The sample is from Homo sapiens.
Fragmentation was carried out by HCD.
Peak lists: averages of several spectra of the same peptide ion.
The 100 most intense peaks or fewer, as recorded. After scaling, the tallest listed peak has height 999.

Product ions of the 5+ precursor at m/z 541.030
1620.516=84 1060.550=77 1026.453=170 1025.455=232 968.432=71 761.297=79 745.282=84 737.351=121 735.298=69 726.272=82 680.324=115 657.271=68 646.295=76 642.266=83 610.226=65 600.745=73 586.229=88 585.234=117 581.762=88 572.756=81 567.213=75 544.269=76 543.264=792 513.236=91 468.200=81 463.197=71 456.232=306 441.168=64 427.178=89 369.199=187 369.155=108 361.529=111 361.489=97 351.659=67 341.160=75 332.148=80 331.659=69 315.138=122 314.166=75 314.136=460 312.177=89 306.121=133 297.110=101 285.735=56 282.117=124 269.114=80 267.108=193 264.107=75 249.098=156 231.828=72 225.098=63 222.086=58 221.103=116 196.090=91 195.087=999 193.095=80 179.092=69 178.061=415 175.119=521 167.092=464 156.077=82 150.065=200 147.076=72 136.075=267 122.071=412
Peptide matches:
1. GHHESSSGHSSGYTQHGSGSGHSSGHR | 99%
PTMs: none | Chemical formula: C106H153N43O42 | Theoretical neutral mass: 2700.1158 Da | Bonds covered: 13 of 26
Peaks accounted for:
m/z 136.075: imm. Y
m/z 167.092: a2
m/z 175.119: y1
m/z 195.087: b2
m/z 196.090: b2 isotope
m/z 225.098: internal-HS
m/z 249.098: internal-HE-H2O
m/z 264.107: internal-SGH-H2O
m/z 267.108: internal-HE
m/z 282.117: internal-SGH
m/z 306.121: b9^3+
m/z 312.177: y2
m/z 314.136: b3-H2O
m/z 315.138: b3-H2O isotope
m/z 331.659: y6-H2O^2+
m/z 332.148: b3
m/z 369.155: internal-SSGH
m/z 369.199: y3
m/z 441.168: internal-HESS
m/z 456.232: y4
m/z 513.236: y11^2+
m/z 543.264: y5
m/z 544.269: y5 isotope
m/z 572.756: y12-H2O^2+
m/z 581.762: y12^2+
m/z 680.324: y6
m/z 737.351: y7
m/z 761.297: b8-H2O
m/z 968.432: y10
m/z 1025.455: y11
m/z 1026.453: y11 isotope